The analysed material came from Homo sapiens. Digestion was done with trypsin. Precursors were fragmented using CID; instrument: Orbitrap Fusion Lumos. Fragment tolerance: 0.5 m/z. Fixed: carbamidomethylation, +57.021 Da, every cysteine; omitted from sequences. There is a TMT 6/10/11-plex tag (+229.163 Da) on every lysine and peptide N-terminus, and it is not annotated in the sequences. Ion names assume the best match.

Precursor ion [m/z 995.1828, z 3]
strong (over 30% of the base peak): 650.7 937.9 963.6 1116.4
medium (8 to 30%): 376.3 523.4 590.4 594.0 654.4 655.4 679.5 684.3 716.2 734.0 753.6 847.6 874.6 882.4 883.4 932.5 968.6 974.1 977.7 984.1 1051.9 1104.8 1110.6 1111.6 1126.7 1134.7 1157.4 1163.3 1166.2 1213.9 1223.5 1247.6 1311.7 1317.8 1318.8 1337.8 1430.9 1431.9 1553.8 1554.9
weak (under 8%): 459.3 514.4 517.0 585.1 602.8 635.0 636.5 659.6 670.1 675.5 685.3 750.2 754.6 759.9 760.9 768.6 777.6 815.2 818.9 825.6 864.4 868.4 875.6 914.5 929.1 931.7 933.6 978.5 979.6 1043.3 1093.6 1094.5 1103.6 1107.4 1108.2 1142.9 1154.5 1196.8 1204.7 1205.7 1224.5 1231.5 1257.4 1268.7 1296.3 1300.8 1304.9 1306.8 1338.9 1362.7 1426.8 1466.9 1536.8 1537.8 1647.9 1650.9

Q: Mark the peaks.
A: 376.3 = y1, 514.4 = b3, 523.4 = y2, 636.5 = y3-H2O, 650.7 = b11-H2O(2+), 654.4 = y3, 655.4 = y3 isotope, 659.6 = b11(2+), 716.2 = b12(2+), 734.0 = y10(2+), 753.6 = y4, 754.6 = y4 isotope, 777.6 = y11(2+), 874.6 = b6, 875.6 = b6 isotope, 882.4 = y5, 914.5 = b7-NH3, 931.7 = b7, 937.9 = b16(2+), 979.6 = y6-NH3, 1051.9 = b18(2+), 1093.6 = y7-NH3, 1094.5 = y7-NH3 isotope, 1103.6 = b9, 1110.6 = y7, 1111.6 = y7 isotope, 1116.4 = b19(2+), 1204.7 = b10, 1300.8 = b11-NH3, 1304.9 = b22(2+), 1317.8 = b11, 1318.8 = b11 isotope, 1337.8 = y9, 1338.9 = y9 isotope, 1430.9 = b12, 1431.9 = b12 isotope, 1466.9 = y10, 1536.8 = y11-NH3, 1553.8 = y11, 1554.9 = y11 isotope

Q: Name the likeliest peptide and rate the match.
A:
1. VANCSLGTATIISENLNNEVMM[+15.9949]K - 95%

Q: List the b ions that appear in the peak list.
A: b3, b6, b7, b9, b10, b11, b12, b16, b18, b19 and b22.

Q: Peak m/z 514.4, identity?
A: The signal at m/z 514.4 corresponds to b3, namely the first 3 residues (VAN), charge 1+.

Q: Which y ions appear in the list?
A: y1, y2, y3, y4, y5, y7, y9, y10 and y11.

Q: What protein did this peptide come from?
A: Rab11 family-interacting protein 1 (RAB11FIP1, Q6WKZ4), residues 1189 to 1211.